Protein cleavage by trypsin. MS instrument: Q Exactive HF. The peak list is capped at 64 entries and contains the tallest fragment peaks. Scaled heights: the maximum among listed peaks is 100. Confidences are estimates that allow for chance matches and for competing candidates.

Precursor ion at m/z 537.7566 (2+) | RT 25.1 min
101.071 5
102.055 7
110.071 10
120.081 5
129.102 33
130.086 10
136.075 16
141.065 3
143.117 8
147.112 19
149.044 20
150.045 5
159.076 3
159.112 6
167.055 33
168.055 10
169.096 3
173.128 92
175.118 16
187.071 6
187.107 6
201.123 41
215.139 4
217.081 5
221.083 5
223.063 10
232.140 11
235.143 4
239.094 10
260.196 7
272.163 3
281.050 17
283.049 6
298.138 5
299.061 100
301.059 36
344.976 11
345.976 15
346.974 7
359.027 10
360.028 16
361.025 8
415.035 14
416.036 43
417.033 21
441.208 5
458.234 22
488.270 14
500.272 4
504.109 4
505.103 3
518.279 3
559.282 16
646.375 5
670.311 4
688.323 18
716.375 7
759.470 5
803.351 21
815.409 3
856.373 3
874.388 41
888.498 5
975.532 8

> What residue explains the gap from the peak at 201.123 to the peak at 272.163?
Gap 71.040: alanine (A), residue mass 71.037.

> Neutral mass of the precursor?
Neutral mass = 2 × (m/z − 1.00728) = 1073.499 Da.

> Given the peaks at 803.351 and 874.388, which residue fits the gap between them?
With a residue mass of 71.037, alanine (A) matches the gap of 71.037.

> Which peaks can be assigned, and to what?
175.12  y1
232.14  y2
458.23  y4
559.28  y5
688.32  y6
803.35  y7
874.39  y8
201.12  b2
272.16  b3
441.21  y4-NH3
670.31  y6-H2O
856.37  y8-H2O
173.13  a2
102.06  immonium E

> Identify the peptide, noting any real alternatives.
SLADETPEGR, probability 99%

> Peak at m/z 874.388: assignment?
mz=874.388; ion=y8; description=the last 8 residues (ADETPEGR), charge 1+

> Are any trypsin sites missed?
It has none.